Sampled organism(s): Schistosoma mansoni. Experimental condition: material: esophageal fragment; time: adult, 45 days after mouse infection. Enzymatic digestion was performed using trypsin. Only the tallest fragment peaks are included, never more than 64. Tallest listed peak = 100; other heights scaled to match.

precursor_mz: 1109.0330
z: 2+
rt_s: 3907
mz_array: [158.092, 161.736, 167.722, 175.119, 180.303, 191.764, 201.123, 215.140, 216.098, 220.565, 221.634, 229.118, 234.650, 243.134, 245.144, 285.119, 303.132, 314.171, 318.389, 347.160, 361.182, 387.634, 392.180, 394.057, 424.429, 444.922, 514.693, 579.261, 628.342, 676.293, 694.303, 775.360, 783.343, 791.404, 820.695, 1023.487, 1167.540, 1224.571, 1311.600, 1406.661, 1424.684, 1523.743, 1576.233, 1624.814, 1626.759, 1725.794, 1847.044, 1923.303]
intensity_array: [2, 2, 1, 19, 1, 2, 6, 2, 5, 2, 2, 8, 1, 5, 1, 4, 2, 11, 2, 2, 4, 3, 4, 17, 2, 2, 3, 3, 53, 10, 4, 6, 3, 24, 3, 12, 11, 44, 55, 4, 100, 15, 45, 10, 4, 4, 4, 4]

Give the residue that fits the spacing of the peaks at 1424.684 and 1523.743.
The two peaks differ by 99.059; this matches valine (V), residue mass 99.068.

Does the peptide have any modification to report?
None.

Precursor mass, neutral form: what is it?
Using (m/z − 1.00728) × 2, the mass is 2216.051 Da.

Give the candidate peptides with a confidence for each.
DLYSNTVLSGGSTMYPGIADR [0.99]

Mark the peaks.
175.119 -> y1 +R, 361.182 -> y3 +AD, 628.342 -> y6 +PGI, 791.404 -> y7 +Y, 1023.487 -> y9 +TM, 1167.540 -> y11 +GS, 1224.571 -> y12 +G, 1311.600 -> y13 +S, 1424.684 -> y14 +L, 1523.743 -> y15 +V, 1624.814 -> y16 +T, 229.118 -> b2 +DL, 392.180 -> b3 +Y, 694.303 -> b6 +SNT, 158.092 -> y1-NH3, 1406.661 -> y14-H2O, 676.293 -> b6-H2O, 775.360 -> b7-H2O, 1725.794 -> b17-H2O, 201.123 -> a2, 216.098 -> int NT, 285.119 -> int SNT-H2O, 303.132 -> int SNT

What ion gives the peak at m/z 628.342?
Assignment for m/z 628.342: y6, i.e. the last 6 residues (PGIADR), charge 1+.

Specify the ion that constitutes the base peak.
The peak at m/z 1424.684 is y14: the last 14 residues (LSGGSTMYPGIADR), charge 1+.

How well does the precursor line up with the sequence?
With a calculated m/z of 1109.0283, the error comes to +4.3 ppm.

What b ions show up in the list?
b2, b3 and b6.